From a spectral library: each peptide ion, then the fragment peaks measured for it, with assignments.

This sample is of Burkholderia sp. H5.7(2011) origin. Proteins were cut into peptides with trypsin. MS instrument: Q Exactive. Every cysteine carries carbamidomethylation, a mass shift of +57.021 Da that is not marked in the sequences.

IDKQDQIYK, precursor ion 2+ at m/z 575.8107
84.081,52% <immonium K-NH3>
86.097,92% <immonium L/I>
129.102,100% <y1-H2O>
129.851,5%
130.086,21% <y1-NH3>
136.075,40% <immonium Y>
147.113,53% <y1>
175.119,6%
196.431,5%
201.124,5% <a2>
207.885,34%
226.119,10%
229.118,11% <b2>
244.129,16% <int DK>
303.669,17%
310.176,44% <y2>
372.146,6%
453.240,8% <y7-NH3++>
461.750,32% <y7++>
489.746,21%
519.268,37% <y8++>
551.317,16% <y4>
666.343,24% <y5>
728.353,10% <b6>
776.397,7% <y6-H2O>
777.390,8% <y6-NH3>
794.399,33% <y6>
922.487,22% <y7>
1037.511,24% <y8>
Posterior probability: 99%

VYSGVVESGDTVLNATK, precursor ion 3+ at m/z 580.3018
120.081,6%
129.103,23% <y1-H2O>
130.049,3%
130.086,7% <y1-NH3>
136.076,80% <immonium Y>
145.061,9% <int SG>
145.097,3% <int AT-CO>
147.113,17% <y1>
157.097,5% <int GV>
171.076,3%
171.149,3% <int VV-CO>
173.092,7% <int AT>
173.129,23% <int TV-CO>
175.119,5%
181.061,5%
183.113,3% <int TV-H2O>
186.087,3% <int NA>
189.087,7% <int ES-CO>
199.071,8% <int ES-H2O>
199.144,3% <int VV>
201.087,8%
201.124,23% <int TV>
207.803,9%
207.827,3%
213.159,3% <int VL>
216.135,6%
217.081,6% <int ES>
226.119,2% <int SGV-H2O>
228.134,8% <int LN>
229.119,20% <int VE>
230.149,3% <y2-H2O>
235.144,72% <a2>
244.130,38% <int SGV>
248.161,23% <y2>
251.103,6% <int YS>
256.093,6% <int ESG-H2O>
260.088,10% <int SGD>
263.139,24% <b2>
272.170,7%
274.104,5% <int ESG>
287.135,3% <int NAT>
290.112,8% <int YSG-H2O>
298.139,7% <int VES-H2O>
299.173,6% <int LNA>
308.123,5% <int YSG>
315.204,6%
316.150,3% <int VES>
317.187,6%
319.198,18% <y3>
325.187,6%
327.165,6%
343.124,5%
343.197,26% <int SGVV>
350.171,3% <b3>
355.160,6%
361.136,6% <int SGDT>
362.171,7%
373.171,7% <int VESG>
379.197,14% <a4>
389.180,11% <b4-H2O>
400.219,7% <int LNAT>
407.191,22% <b4>
416.215,8% <y4-NH3>
433.242,49% <y4>
442.194,6%
442.266,6%
460.260,3%
461.242,11%
472.165,5%
472.241,7%
478.265,20% <a5>
488.252,9% <b5-H2O>
506.262,35% <b5>
525.229,3%
529.298,6% <y5-NH3>
546.326,100% <y5>
553.224,2%
587.314,6% <b6-H2O>
605.335,9% <b6>
606.329,3%
617.292,3%
635.304,6%
645.396,42% <y6>
646.391,10%
720.367,7%
728.420,3%
746.442,28% <y7>
843.453,2% <y8-H2O>
861.464,17% <y8>
900.480,9% <y9-H2O>
901.468,3% <y9-NH3>
918.489,19% <y9>
968.510,6%
987.510,11% <y10-H2O>
988.499,7% <y10-NH3>
1005.524,25% <y10>
1116.554,12% <y11-H2O>
1134.568,10% <y11>
1135.550,3%
1215.621,5% <y12-H2O>
Posterior probability: 99%

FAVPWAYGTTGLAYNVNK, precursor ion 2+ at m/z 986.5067
136.076,28% <immonium Y>
147.113,15% <y1>
159.092,8% <immonium W>
175.120,15%
191.118,11% <a2>
197.128,9%
199.181,61%
200.103,12%
219.113,98% <b2>
226.119,8%
227.176,40%
228.134,8%
232.141,12%
242.151,9% <int GLA>
244.094,14%
244.127,9% <y2-NH3>
256.146,61%
261.156,32% <y2>
284.140,98%
300.157,8%
301.166,10%
303.659,41%
315.129,8%
343.163,9%
346.142,8%
355.177,93% <int PWA>
357.175,8%
363.167,33%
386.239,63%
446.273,9%
474.266,27% <y4>
490.247,12%
502.238,14%
518.239,14% <int PWAY>
560.216,10%
637.330,38% <y5>
707.287,15%
708.371,15% <y6>
718.430,9%
736.346,9%
806.359,14%
821.439,10% <y7>
827.914,64% <y15++>
878.463,27% <y8>
880.468,9%
935.404,12%
943.571,51%
969.541,49%
977.003,42%
979.519,29% <y9>
991.500,10%
1061.521,12%
1080.572,23% <y10>
1082.459,14%
1137.592,100% <y11>
1209.611,10%
1210.615,37%
1211.585,32%
1282.627,9% <y12-H2O>
1287.698,10%
1300.648,90% <y12>
1321.671,13%
1326.535,27%
1338.672,11%
1339.685,30%
1371.700,84% <y13>
1508.764,27%
1509.766,41%
1510.789,11%
1557.757,12% <y14>
1654.828,48% <y15>
Posterior probability: 99%

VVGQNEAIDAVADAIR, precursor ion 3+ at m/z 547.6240
117.018,8%
120.080,8%
129.101,8%
133.085,27%
171.148,12% <a2>
175.118,14% <y1>
177.112,8%
303.647,13%
303.683,19%
321.130,9%
359.237,24% <y3>
474.263,33% <y4>
545.304,100% <y5>
627.305,8% <b6>
644.367,32% <y6>
698.346,13% <b7>
715.400,12% <y7>
830.429,34% <y8>
926.460,8% <b9>
Posterior probability: 99%

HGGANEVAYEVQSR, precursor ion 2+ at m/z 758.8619
110.071,100% <immonium H>
175.118,8% <y1>
195.086,61% <b2>
207.766,62%
252.108,9% <b3>
303.666,32%
489.275,12% <y4>
502.249,33%
566.231,10% <b6>
749.850,37% <precursor-H2O++>
781.385,13% <y6>
852.413,28% <y7>
951.491,22% <y8>
1194.575,13% <y10>
1265.606,12% <y11>
1322.637,29% <y12>
1323.617,11%
1379.647,46% <y13>
Posterior probability: 99%